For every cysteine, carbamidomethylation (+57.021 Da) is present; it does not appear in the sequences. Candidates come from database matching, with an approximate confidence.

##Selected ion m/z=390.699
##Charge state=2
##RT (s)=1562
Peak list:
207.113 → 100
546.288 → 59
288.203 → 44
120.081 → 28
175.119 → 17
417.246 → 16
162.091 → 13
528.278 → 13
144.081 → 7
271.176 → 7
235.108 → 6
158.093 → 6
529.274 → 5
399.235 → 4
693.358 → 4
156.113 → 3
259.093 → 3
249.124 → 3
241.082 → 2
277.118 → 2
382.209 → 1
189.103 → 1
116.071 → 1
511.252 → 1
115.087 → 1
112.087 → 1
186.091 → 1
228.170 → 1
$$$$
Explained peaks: 207.113 is a2, 546.288 is y4, 288.203 is y2, 120.081 is F immonium, 175.119 is y1, 417.246 is y3, 528.278 is y4-H2O, 271.176 is y2-NH3, 235.108 is b2, 158.093 is y1-NH3, 399.235 is y3-H2O, 693.358 is y5, 259.093 is internal-EE, 249.124 is internal-FE-CO, 241.082 is internal-EE-H2O, 277.118 is internal-FE, 112.087 is R-NH3 immonium
Putative IDs: {"SFEELR": "98%"}
PTMs: none; Bonds covered: 5 of 5; Measured neutral mass: 779.383 Da

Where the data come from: The sample was sourced from Homo sapiens. Proteins were subjected to digestion with trypsin. The experiment used HCD for fragmentation.